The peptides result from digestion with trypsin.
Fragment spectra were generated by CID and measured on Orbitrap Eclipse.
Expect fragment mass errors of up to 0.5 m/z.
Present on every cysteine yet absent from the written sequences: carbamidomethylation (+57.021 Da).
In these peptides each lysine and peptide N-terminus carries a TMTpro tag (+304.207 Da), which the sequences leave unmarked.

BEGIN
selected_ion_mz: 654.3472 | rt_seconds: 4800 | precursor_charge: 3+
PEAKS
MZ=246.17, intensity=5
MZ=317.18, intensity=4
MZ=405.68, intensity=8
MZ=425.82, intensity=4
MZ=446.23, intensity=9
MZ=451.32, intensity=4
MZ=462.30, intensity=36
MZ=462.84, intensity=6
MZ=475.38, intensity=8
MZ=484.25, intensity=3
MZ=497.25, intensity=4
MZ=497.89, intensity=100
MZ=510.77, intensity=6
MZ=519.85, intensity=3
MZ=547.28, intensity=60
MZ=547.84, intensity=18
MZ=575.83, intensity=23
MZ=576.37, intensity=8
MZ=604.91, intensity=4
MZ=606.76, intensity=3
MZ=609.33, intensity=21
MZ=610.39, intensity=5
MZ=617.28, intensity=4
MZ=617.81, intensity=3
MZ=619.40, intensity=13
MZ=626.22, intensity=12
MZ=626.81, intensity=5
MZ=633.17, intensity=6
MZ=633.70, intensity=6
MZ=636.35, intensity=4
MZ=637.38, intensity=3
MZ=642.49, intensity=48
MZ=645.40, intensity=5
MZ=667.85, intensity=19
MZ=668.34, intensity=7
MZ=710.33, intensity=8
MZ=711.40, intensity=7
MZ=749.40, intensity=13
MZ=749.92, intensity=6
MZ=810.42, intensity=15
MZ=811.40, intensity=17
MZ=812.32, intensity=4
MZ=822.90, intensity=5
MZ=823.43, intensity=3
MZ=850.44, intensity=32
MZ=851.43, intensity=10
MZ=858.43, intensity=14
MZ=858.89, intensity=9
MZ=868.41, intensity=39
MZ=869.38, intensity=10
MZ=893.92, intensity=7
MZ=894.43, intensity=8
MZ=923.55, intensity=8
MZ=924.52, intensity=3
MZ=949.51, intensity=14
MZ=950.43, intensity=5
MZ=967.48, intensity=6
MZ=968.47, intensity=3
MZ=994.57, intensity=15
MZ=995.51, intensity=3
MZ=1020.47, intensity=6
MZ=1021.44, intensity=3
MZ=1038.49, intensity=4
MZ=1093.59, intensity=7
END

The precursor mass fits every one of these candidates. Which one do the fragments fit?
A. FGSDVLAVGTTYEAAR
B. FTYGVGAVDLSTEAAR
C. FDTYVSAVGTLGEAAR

A: FGSDVLAVGTTYEAAR. Looking at matched b and y ions, we get 18 for A, 4 for B and 4 for C.

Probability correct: 99%
Annotated peaks:
m/z 497.89: b7^2
m/z 547.28: b8^2
m/z 868.41: y8
m/z 462.30: b6^2
m/z 575.83: b9^2
m/z 609.33: y5
m/z 667.85: b11-H2O^2
m/z 811.40: y7
m/z 810.42: b5
m/z 994.57: b7
m/z 858.43: b14^2
m/z 949.51: y9-H2O
m/z 749.40: b12-H2O^2
m/z 626.22: b10^2 or y12^2
m/z 869.38: y8+i
m/z 446.23: y4
m/z 894.43: b15^2
m/z 710.33: y6
m/z 475.38: y9-H2O^2
m/z 923.55: b6
m/z 1093.59: b8
m/z 967.48: y9
m/z 1020.47: y10-H2O
m/z 610.39: y5+i
m/z 822.90: b13^2
m/z 246.17: y2
m/z 317.18: y3
m/z 1038.49: y10
m/z 812.32: y7+i
m/z 995.51: b7+i
m/z 968.47: y9+i
m/z 484.25: y9^2
m/z 519.85: y10^2
m/z 924.52: b6+i